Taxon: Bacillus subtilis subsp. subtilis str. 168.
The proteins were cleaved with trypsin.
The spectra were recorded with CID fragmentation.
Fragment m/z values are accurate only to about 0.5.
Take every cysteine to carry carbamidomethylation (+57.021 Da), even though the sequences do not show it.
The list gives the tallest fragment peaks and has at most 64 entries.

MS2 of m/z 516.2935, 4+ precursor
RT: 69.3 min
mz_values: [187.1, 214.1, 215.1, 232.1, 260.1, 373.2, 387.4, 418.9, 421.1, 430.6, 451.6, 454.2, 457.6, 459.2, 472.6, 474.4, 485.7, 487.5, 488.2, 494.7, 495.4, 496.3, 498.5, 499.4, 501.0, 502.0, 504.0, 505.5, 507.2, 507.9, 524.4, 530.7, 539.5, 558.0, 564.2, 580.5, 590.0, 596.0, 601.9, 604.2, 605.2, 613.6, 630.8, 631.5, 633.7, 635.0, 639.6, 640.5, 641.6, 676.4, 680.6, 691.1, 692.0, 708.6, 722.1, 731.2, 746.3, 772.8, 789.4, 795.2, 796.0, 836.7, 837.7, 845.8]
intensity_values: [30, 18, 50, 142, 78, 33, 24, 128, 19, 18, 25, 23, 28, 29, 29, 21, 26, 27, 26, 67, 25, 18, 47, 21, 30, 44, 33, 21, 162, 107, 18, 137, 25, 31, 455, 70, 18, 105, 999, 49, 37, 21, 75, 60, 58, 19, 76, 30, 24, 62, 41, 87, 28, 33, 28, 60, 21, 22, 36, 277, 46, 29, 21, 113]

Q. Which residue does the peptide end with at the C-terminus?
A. Lysine, symbol K.

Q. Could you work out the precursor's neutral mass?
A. Subtract 1.00728 from the m/z and multiply the result by 4: 2061.145 Da.

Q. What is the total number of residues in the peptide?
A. It has 19 residues.

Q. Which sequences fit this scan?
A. CVITGATVTHGEPPRLLLK
Conf.: 99%
Next best: -

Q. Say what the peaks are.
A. 418.9 -> y(7)++; 630.8 -> y(11)++; 795.2 -> y(15)++; 530.7 -> y(15)+++; 232.1 -> a(2); 564.2 -> y(16)+++ or b(16)+++; 601.9 -> y(17)+++ or b(17)+++; 845.8 -> b(16)++ or y(16)++

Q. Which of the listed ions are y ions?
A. y7, y11 and y15.

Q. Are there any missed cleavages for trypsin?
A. n = 1; after R15.

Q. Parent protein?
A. ATP-dependent Clp protease ATP-binding subunit ClpX (clpX, P50866), residues 390 to 408.

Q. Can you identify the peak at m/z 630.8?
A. m/z 630.8 is identified as y(11)++, representing the last 11 residues (THGEPPRLLLK), charge 2+.